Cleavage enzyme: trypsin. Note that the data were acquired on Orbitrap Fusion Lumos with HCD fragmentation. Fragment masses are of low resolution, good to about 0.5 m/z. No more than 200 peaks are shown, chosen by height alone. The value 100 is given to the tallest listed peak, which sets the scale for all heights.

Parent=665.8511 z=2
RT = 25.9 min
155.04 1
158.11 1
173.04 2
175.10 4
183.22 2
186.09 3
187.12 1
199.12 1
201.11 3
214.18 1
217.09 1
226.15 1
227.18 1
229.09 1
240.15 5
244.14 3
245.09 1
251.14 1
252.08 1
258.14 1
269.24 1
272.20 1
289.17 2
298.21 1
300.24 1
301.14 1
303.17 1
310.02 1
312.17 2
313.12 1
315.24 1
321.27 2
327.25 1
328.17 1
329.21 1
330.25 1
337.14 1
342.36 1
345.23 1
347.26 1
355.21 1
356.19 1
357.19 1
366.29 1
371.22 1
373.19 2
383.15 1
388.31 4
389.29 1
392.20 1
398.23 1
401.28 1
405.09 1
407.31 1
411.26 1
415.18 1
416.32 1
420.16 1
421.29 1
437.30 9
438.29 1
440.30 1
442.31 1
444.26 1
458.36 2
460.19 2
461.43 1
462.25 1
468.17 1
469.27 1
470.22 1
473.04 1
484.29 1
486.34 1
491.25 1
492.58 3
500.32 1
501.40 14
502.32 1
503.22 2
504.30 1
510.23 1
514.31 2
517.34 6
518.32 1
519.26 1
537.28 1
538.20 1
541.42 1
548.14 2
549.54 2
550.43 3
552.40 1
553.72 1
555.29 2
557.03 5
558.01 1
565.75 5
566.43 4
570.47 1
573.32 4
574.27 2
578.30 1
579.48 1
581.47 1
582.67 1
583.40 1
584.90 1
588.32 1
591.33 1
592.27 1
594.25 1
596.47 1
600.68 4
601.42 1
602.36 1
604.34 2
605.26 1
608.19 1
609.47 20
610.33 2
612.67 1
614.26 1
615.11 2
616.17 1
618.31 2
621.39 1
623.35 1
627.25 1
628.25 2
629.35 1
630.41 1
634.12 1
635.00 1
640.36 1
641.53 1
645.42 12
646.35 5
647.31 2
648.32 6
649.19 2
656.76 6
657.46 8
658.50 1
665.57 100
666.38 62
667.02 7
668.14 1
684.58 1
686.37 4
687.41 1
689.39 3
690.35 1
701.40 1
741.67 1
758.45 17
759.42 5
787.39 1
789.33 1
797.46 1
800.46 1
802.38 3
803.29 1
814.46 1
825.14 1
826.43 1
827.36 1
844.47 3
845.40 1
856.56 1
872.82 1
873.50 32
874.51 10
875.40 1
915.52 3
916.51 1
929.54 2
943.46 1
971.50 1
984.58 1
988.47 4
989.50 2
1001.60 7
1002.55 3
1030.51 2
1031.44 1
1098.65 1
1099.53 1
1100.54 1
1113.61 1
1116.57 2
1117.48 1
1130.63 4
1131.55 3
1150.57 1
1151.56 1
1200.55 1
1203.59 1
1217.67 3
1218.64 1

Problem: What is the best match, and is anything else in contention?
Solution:
#1 LSEKDIQEVNR, probability 0.99

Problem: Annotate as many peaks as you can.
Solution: 873.50: y7, 609.47: y10^2, 758.45: y6, 501.40: y8^2, 645.42: y5, 874.51: y7 13C, 437.30: y7^2, 1001.60: y8, 656.76: prec-H2O^2, 517.34: y4, 557.03: y9-H2O^2, 759.42: y6 13C, 646.35: y5 13C, 565.75: y9^2, 175.10: y1, 388.31: y3, 1130.63: y9, 573.32: b5, 686.37: b6, 1002.55: y8 13C, 1217.67: y10, 915.52: a8, 1131.55: y9 13C, 201.11: b2, 312.17: b3-H2O, 289.17: y2, 574.27: b5 13C, 555.29: b5-H2O, 183.22: b2-H2O, 458.36: b4, 687.41: b6 13C, 440.30: b4-H2O, 389.29: y3 13C, 272.20: y2-NH3, 518.32: y4 13C, 814.46: b7, 984.58: y8-NH3, 1218.64: y10 13C, 500.32: y4-NH3, 1113.61: y9-NH3

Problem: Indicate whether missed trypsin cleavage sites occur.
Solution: 1; cleavage was missed after K4.

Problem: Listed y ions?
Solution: y1, y2, y3, y4, y5, y6, y7, y8, y9 and y10.